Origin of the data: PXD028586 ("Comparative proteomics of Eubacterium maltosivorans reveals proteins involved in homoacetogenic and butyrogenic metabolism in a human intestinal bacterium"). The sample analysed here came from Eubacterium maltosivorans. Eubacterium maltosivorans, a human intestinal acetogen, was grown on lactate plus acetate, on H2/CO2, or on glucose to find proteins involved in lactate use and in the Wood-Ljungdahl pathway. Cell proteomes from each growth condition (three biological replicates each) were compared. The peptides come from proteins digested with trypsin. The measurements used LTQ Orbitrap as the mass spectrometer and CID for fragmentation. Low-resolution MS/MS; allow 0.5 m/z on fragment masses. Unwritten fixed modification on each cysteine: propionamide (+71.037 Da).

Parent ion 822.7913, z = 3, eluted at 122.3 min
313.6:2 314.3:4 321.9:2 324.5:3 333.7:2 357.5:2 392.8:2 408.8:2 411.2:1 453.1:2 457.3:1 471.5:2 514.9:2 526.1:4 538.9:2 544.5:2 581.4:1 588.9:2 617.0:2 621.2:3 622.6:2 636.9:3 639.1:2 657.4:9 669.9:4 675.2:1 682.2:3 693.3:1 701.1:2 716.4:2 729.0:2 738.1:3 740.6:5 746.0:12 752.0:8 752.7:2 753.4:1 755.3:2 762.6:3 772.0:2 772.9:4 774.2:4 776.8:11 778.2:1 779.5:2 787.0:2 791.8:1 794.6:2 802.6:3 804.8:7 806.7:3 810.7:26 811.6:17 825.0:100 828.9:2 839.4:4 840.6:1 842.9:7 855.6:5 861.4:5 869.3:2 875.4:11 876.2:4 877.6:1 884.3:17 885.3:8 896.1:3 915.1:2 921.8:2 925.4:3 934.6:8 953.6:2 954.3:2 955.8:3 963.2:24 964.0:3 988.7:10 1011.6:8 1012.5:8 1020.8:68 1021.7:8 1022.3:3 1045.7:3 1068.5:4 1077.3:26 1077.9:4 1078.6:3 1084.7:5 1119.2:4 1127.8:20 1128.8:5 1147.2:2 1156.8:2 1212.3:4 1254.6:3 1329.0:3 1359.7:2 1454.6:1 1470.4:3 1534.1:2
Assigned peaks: 544.5 [y6], 955.8 [y10], 1084.7 [y11], 776.8 [y16^2+], 884.3 [y18^2+], 934.6 [y19^2+], 963.2 [y20^2+], 1020.8 [y21^2+], 1077.3 [y22^2+], 1127.8 [y23^2+], 314.3 [b3], 1011.6 [y21-H2O^2+], 988.7 [b20-H2O^2+], 875.4 [y18-H2O^2+ or y18-NH3^2+]
Best candidate: LVTIDGTQSPAEVAEAIKVALGGAR
Est. probability: 99%
Alternative assignments: none in contention
Formula: C107H184N30O36
Theoretical neutral mass: 2465.3490 Da
Precursor error: +1.3 ppm
Explained intensity: 35%
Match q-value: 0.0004
Protein: Adenylate kinase (adk, A0A4P9C836)
Residues: 192-216
Measured neutral mass: 2465.352 Da
Order not shown by the fragments: L1-V2, Q8-S9, P10-A14, A16-V19, A20-R25